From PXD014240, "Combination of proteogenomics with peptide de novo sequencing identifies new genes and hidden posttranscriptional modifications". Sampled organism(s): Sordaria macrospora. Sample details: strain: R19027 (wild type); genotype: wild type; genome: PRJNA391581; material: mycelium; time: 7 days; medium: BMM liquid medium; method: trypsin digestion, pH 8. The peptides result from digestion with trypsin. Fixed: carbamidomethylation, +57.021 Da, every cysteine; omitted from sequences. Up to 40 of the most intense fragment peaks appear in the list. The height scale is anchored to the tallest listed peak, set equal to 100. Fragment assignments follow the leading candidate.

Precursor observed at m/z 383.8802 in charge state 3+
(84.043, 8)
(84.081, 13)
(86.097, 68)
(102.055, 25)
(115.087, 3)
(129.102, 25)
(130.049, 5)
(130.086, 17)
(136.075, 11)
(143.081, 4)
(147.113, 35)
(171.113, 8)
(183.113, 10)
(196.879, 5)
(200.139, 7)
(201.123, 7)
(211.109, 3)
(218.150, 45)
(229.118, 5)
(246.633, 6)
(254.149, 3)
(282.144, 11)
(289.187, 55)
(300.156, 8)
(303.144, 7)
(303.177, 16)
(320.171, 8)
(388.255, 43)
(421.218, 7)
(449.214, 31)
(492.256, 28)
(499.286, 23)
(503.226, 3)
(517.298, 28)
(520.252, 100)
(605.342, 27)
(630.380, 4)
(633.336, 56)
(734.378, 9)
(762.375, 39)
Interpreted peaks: 147.113 y1+ +K | 218.150 y2+ +A | 289.187 y3+ +A | 388.255 y4+ +V | 517.298 y5+ +E | 630.380 y6+ +L | 320.171 b2+ +YR | 449.214 b3+ +E | 520.252 b4+ +A | 633.336 b5+ +L | 762.375 b6+ +E | 129.102 y1-H2O+ | 130.086 y1-NH3+ | 200.139 y2-H2O+ | 201.123 y2-NH3+ | 499.286 y5-H2O+ | 303.144 b2-NH3+ | 503.226 b4-NH3+ | 421.218 a3+ | 492.256 a4+ | 605.342 a5+ | 734.378 a6+ | 115.087 int(AA-CO) | 143.081 int(AA) | 171.113 int(VA) | 211.109 int(EV-H2O) | 229.118 int(EV) | 282.144 int(EVA-H2O) | 300.156 int(EVA) | 84.081 imm K-NH3 | 86.097 imm L/I | 102.055 imm E | 136.075 imm Y
Candidates, best first: {"YREALEVAAK": "very strong, 99%"}
Formula: C51H84N14O16 | Theoretical neutral mass: 1148.6190 Da | Error: -0.2 ppm | Explained intensity: 94% | Bonds covered: 8 of 9 | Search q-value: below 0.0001 | Taxon: Sordaria macrospora | Order not fixed by the main ion series: Y1-R2